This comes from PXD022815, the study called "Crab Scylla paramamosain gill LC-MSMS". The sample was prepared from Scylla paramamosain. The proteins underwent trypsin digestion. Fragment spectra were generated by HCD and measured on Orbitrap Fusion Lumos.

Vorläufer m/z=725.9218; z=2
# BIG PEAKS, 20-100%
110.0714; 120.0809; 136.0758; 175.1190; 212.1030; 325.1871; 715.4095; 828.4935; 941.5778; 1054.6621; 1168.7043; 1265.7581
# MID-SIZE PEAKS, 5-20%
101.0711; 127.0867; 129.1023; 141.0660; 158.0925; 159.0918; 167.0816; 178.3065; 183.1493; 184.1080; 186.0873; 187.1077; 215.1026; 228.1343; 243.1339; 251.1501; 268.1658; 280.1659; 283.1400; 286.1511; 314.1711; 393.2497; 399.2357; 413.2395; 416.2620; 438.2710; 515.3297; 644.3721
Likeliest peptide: NAPNLILAEVLQR
How sure: secure
Competing matches: n/a
PTMs: none
Formula: C64H111N19O19
Theoretical neutral mass: 1449.8304 Da
Error: -0.9 ppm
Matched intensity: 71%
Bonds covered: 10 of 12
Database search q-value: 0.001
Source protein: Methyltransferase domain-containing protein (O3P69_019780, A0AAW0SX86)
Location: 370-382
Precursor neutral mass: 1449.829 Da
Specificity: one end was not made by the enzyme
Identified fragments:
- 175.1190: y1
- 416.2620: y3
- 515.3297: y4
- 644.3721: y5
- 715.4095: y6
- 828.4935: y7
- 941.5778: y8
- 1054.6621: y9
- 1168.7043: y10
- 1265.7581: y11
- 186.0873: b2
- 283.1400: b3
- 286.1511: y2-NH3
- 399.2357: y3-NH3
- 158.0925: a2
- 184.1080: internal PN-CO
- 212.1030: internal PN
- 228.1343: internal NL
- 314.1711: internal LAE
- 325.1871: internal PNL
- 413.2395: internal LAEV
- 438.2710: internal PNLI
- 101.0711: imm(Q)